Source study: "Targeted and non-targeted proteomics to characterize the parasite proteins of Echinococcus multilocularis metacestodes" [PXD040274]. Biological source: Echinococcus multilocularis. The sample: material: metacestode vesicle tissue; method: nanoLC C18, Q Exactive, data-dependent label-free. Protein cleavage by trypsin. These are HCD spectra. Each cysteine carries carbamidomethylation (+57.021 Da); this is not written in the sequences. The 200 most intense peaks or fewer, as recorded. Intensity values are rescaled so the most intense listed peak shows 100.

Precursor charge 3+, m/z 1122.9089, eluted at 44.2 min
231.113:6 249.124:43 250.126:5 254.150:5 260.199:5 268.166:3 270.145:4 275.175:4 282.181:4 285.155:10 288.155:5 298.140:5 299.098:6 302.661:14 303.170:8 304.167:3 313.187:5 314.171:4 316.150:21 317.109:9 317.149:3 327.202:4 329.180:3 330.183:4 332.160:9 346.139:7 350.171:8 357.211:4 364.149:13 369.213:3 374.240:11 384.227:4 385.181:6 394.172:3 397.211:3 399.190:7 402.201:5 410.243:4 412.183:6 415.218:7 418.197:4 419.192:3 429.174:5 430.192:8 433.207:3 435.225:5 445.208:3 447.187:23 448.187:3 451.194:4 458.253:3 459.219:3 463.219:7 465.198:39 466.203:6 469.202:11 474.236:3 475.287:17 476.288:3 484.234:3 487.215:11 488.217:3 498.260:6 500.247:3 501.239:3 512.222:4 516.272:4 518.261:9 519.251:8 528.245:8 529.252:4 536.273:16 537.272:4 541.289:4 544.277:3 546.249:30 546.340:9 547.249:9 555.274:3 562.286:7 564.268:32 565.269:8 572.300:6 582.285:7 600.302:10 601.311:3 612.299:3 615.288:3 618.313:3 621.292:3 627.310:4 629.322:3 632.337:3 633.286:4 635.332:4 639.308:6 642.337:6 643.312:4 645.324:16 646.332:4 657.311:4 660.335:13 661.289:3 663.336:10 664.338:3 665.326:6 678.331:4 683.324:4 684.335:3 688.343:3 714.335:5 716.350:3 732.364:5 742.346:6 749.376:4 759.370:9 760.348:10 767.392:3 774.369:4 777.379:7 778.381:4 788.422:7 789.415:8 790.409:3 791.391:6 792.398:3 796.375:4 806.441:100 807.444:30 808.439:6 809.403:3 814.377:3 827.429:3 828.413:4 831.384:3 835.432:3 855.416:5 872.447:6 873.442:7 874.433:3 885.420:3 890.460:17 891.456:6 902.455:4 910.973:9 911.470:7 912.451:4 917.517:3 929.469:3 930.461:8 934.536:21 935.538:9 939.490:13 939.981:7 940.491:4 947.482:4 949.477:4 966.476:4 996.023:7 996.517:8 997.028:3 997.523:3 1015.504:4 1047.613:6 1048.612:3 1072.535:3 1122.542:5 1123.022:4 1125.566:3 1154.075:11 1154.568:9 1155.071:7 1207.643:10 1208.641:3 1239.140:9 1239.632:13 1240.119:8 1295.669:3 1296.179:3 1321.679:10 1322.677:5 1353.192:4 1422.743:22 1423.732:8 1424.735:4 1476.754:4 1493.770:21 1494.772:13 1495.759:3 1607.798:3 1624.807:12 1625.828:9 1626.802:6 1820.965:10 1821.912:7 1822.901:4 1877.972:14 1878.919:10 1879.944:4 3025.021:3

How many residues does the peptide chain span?
32 amino acid residues.

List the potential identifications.
TFTDVVNIGIGGSDLGPVMATNCLKPYATNLK (99%)

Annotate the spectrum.
b2-H2O = 231.113, b2 = 249.124, b2 M+1 = 250.126, internal GPV = 254.150, y2 = 260.199, internal LGP = 268.166, internal NIG = 285.155, internal TDV-H2O = 298.140, internal VVN = 313.187, internal DVV = 314.171, internal TDV = 316.150, internal GGSD = 317.109, internal VNI = 327.202, internal TNL = 329.180, b3-H2O = 332.160, internal FTD-H2O = 346.139, b3 = 350.171, y3-NH3 = 357.211, internal FTD = 364.149, y3 = 374.240, internal VNIG = 384.227, internal TDVV = 415.218, internal PYAT = 433.207, b4-H2O = 447.187, b4-H2O M+1 = 448.187, internal FTDV = 463.219, b4 = 465.198, b4 M+1 = 466.203, y4 = 475.287, y4 M+1 = 476.288, a5 = 536.273, a5 M+1 = 537.272, b5-H2O = 546.249, internal PYATN = 547.249, b5 = 564.268, b5 M+1 = 565.269, b6-H2O = 645.324, b6-H2O M+1 = 646.332, internal PYATNL = 660.335, b6 = 663.336, b6 M+1 = 664.338, b7-H2O = 759.370, b7-NH3 = 760.348, b7 = 777.379, b7 M+1 = 778.381, y7-H2O = 788.422, y7-NH3 = 789.415, y7 = 806.441, y7 M+1 = 807.444, b8-H2O = 872.447, b8-NH3 = 873.442, b8 = 890.460, b8 M+1 = 891.456, y16-NH3++ = 902.455, y16++ = 910.973, y16++ M+1 = 911.470, y8-NH3 = 917.517, b9-H2O = 929.469, b9-NH3 = 930.461, y8 = 934.536, y8 M+1 = 935.538, y17++ = 939.490, b9 = 947.482, y18++ = 996.023, y18++ M+1 = 996.517, y18++ M+2 = 997.028, y18++ M+3 = 997.523, y9 = 1047.613, y9 M+1 = 1048.612, y21++ = 1125.566, y22++ = 1154.075, y22++ M+1 = 1154.568, y22++ M+2 = 1155.071, y10 = 1207.643, y10 M+1 = 1208.641, y24++ = 1239.140, y24++ M+1 = 1239.632, y25++ = 1295.669, y25++ M+1 = 1296.179, y11 = 1321.679, y11 M+1 = 1322.677, y12 = 1422.743, y13-NH3 = 1476.754, y13 = 1493.770, y13 M+1 = 1494.772, y14-NH3 = 1607.798, y14 = 1624.807, b17-NH3 = 1626.802, y17 = 1877.972

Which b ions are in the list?
b2, b3, b4, b5, b6, b7, b8 and b9.

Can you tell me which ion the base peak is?
The peak at m/z 806.441 belongs to y7, i.e. the last 7 residues (PYATNLK), charge 1+.

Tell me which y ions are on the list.
y2, y3, y4, y7, y8, y9, y10, y11, y12, y13, y14, y16, y17, y18, y21, y22, y24 and y25.